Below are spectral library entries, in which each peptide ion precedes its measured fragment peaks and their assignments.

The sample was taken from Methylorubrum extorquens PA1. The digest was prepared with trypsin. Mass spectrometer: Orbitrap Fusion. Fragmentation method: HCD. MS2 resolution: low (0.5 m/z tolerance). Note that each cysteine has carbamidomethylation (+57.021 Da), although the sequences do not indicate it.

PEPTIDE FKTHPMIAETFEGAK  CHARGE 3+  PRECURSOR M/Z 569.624
115.06 123
120.08 294
129.07 793
130.06 133
157.09 203
184.99 183
198.61 94
201.24 293
229.09 365
239.22 378
257.20 114
271.15 196
275.07 332 y3
276.22 191
286.13 94
301.53 88
306.25 187
314.17 158
333.91 999
350.09 115
351.24 125
352.64 100
357.42 307
358.29 139
367.29 134
369.86 89
371.80 544 b6^2
373.27 152
377.22 113 b3
383.58 118
395.07 165
407.37 110
411.96 118
414.44 164
418.68 158
424.27 102
426.45 86
428.81 88
435.93 113
450.21 159
459.88 112
463.69 246
469.11 221
484.10 84
489.86 132
497.44 92
498.19 105
502.34 117
503.28 138
504.34 163
510.73 145
514.44 222 b4
515.56 336
526.59 259
528.92 84
547.51 97
548.30 96
549.44 167
551.49 154 y5
553.42 106
557.57 247
561.46 102
565.02 88
576.20 108
597.75 578 y11^2
602.37 106
611.23 112
634.85 147
640.04 89
651.11 176
652.48 248 y6 or b11^2
658.59 125
660.39 90
670.77 88
695.25 114
703.37 174
709.15 109
716.85 330
718.90 108
732.58 145
743.56 160
780.85 386 y14^2 or b14^2
781.57 475 y7
782.73 243 y7 isotope
783.71 96
815.33 83
837.64 103
840.59 124
852.63 905 y8
853.48 274 y8 isotope
854.69 82
856.53 113
887.12 133
965.51 274 y9
966.61 166 y9 isotope
1018.19 93
1025.53 100
1040.64 97
1096.78 222 y10
1194.72 214
How sure: firm, 99%